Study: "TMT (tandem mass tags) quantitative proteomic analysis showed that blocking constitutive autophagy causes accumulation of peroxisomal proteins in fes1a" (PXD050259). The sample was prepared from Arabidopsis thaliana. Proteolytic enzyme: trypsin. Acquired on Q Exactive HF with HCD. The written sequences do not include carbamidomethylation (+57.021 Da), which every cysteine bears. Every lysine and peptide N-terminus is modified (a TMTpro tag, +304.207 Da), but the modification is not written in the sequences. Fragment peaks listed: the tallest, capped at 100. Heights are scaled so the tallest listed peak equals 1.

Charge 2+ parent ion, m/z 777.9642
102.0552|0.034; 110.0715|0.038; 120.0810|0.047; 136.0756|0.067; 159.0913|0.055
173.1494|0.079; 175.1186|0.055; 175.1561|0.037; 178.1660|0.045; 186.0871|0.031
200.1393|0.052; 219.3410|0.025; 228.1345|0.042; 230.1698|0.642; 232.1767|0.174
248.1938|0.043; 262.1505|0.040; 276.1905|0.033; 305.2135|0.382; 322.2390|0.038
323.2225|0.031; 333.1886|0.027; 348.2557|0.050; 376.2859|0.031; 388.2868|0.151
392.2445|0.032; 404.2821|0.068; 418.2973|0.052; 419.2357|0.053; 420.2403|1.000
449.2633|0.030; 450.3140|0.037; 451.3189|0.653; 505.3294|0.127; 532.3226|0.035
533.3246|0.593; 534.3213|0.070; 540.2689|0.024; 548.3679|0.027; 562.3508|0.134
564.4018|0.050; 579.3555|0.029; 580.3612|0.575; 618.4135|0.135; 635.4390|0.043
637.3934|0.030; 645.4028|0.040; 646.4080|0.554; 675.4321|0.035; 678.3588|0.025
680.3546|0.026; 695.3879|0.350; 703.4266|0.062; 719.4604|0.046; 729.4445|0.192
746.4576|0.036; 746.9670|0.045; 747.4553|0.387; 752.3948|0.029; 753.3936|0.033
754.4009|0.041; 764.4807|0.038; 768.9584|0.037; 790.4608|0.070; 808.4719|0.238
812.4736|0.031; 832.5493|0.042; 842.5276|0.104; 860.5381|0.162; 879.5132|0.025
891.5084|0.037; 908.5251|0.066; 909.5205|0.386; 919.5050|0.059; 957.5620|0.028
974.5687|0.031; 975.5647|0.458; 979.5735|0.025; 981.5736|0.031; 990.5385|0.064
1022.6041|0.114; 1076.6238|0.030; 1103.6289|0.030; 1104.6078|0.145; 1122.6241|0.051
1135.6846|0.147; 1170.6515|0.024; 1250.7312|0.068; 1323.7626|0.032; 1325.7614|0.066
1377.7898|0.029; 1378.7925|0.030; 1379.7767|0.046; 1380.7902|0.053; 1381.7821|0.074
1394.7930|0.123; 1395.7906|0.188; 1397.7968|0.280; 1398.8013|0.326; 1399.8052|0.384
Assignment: DLLTLDEK
Probability correct: 99%
Chemical formula: C57[13C]14H121N11[15N]4O22 | Calculated monoisotopic mass: 1553.9162 Da | Precursor error: -1.5 ppm | Matched intensity: 59% | Cleavages seen: 7 of 7 | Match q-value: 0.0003 | Measured neutral mass: 1553.914 Da | Order not shown by the fragments: none
Ion assignments: 102.0552 E immonium; 305.2135 whole tag; 392.2445 a1+; 420.2403 b1+; 451.3189 y1+; 505.3294 a2+; 533.3246 b2+; 562.3508 y2-H2O+; 580.3612 y2+; 618.4135 a3+; 646.4080 b3+; 678.3588 y3-NH3+; 695.3879 y3+; 719.4604 a4+; 729.4445 b4-H2O+; 747.4553 b4+; 768.9584 parent-H2O++; 790.4608 y4-H2O+; 808.4719 y4+; 832.5493 a5+; 842.5276 b5-H2O+; 860.5381 b5+; 891.5084 y5-H2O+; 909.5205 y5+; 957.5620 b6-H2O+; 975.5647 b6+; 1022.6041 y6+; 1104.6078 b7+; 1135.6846 y7+